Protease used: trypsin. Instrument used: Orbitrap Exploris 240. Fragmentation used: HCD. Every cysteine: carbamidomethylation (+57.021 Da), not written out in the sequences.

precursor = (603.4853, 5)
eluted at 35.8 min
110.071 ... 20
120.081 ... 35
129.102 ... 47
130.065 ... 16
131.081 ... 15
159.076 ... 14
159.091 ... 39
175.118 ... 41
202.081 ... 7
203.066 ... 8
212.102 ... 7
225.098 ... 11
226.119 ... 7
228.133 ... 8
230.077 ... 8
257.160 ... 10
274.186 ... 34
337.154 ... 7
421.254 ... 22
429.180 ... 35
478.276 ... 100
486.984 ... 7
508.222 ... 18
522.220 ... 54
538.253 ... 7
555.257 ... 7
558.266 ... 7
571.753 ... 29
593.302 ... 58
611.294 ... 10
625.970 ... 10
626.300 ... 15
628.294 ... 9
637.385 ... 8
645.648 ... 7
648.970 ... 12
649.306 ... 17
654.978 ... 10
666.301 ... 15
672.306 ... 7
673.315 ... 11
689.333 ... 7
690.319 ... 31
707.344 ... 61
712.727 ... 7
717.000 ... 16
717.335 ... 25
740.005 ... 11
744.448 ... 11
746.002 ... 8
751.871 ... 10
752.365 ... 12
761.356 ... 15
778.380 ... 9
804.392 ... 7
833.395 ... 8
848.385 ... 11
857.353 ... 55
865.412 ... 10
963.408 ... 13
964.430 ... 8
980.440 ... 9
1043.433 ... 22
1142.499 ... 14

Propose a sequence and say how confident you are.
SHRTEMDWVLKHSGPNSADSANDGFVR 0.99

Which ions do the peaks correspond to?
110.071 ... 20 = immonium H
120.081 ... 35 = immonium F
129.102 ... 47 = n/a
130.065 ... 16 = n/a
131.081 ... 15 = int SA-28
159.076 ... 14 = int SA
159.091 ... 39 = immonium W
175.118 ... 41 = y1
202.081 ... 7 = int NS
203.066 ... 8 = int DS
212.102 ... 7 = int PN
225.098 ... 11 = b2
226.119 ... 7 = n/a
228.133 ... 8 = n/a
230.077 ... 8 = int ND
257.160 ... 10 = y2-17
274.186 ... 34 = y2
337.154 ... 7 = n/a
421.254 ... 22 = y3
429.180 ... 35 = b7^2
478.276 ... 100 = y4
486.984 ... 7 = n/a
508.222 ... 18 = n/a
522.220 ... 54 = b8^2
538.253 ... 7 = n/a
555.257 ... 7 = n/a
558.266 ... 7 = n/a
571.753 ... 29 = b9^2
593.302 ... 58 = y5
611.294 ... 10 = n/a
625.970 ... 10 = b16^3
626.300 ... 15 = b16^3+i
628.294 ... 9 = b10^2
637.385 ... 8 = n/a
645.648 ... 7 = n/a
648.970 ... 12 = n/a
649.306 ... 17 = n/a
654.978 ... 10 = b17^3
666.301 ... 15 = y13-18^2
672.306 ... 7 = n/a
673.315 ... 11 = n/a
689.333 ... 7 = y6-18
690.319 ... 31 = y6-17
707.344 ... 61 = y6
712.727 ... 7 = n/a
717.000 ... 16 = b19^3
717.335 ... 25 = b19^3+i
740.005 ... 11 = n/a
744.448 ... 11 = n/a
746.002 ... 8 = b20^3
751.871 ... 10 = b12-18^2
752.365 ... 12 = b12-17^2
761.356 ... 15 = y7-17
778.380 ... 9 = y7
804.392 ... 7 = b13^2
833.395 ... 8 = n/a
848.385 ... 11 = y8-17
857.353 ... 55 = b7
865.412 ... 10 = y8
963.408 ... 13 = y9-17
964.430 ... 8 = n/a
980.440 ... 9 = y9
1043.433 ... 22 = b8
1142.499 ... 14 = b9

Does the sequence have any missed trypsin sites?
2 altogether: after R3 and K11.

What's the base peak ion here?
You are looking at y4 at m/z 478.276, which corresponds to the last 4 residues (GFVR), charge 1+.

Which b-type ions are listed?
b2, b7, b8, b9, b10, b13, b16, b17, b19 and b20.